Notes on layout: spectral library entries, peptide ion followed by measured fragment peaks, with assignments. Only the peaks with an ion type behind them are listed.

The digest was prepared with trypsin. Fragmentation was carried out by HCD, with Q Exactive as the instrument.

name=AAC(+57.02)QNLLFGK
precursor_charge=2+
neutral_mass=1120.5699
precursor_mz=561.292
ProductMz	Height	annotation
115.086	6513	a2
120.080	1346	imm. F
129.102	4101	y1-H2O
130.086	1448	y1-NH3
133.042	9999	imm. C(cam)
143.081	3813	b2
147.112	2529	y1
186.123	1405	y2-H2O
187.107	655	y2-NH3
204.134	7675	y2
228.133	761	int. NL
232.075	1010	int. AC(+57.02)
243.108	1082	int. QN
261.156	497	int. LF
275.116	576	a3
289.096	1766	int. C(+57.02)Q
303.110	1263	b3
341.217	566	int. NLL
351.201	7314	y3
356.191	1031	int. QNL
403.136	1514	int. C(+57.02)QN
464.283	2866	y4
516.221	1186	int. C(+57.02)QNL
577.369	1033	y5
658.294	636	b6
691.409	2484	y6
802.436	1769	y7-NH3
Chance of being right: 99%

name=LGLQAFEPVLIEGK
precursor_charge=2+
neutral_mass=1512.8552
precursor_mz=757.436
ProductMz	Height	annotation
101.071	5786	imm. Q
102.055	944	imm. E
120.081	7987	imm. F
129.102	4831	y1-H2O
130.086	2243	y1-NH3
143.117	3728	a2
147.113	2573	y1
169.133	3435	int. PV-CO
171.112	6572	b2
186.123	1045	y2-H2O
197.128	6074	int. PV
200.102	1631	int. QA
204.133	5615	y2
214.155	987	int. LQ-CO
215.140	1282	int. IE-CO
219.112	1235	int. AF
225.123	1814	int. IE-H2O
242.149	6796	int. LQ
243.132	1097	int. IE
277.117	2536	int. FE
284.196	3696	b3
299.170	4736	int. GLQ
310.212	5322	int. PVL
313.186	1393	int. LQA
315.165	4809	y3-H2O
333.176	4992	y3
370.208	2507	int. GLQA
412.254	1916	b4
423.296	1611	int. PVLI
439.255	1116	int. EPVL
446.261	4970	y4
483.290	1102	b5
552.339	2182	int. PVLIE
559.344	3857	y5
606.830	2390	y11-H2O++
755.464	9999	y7
866.492	1489	y8-H2O
884.507	3100	y8
1031.571	5371	y9
1102.611	4221	y10
Chance of being right: 99%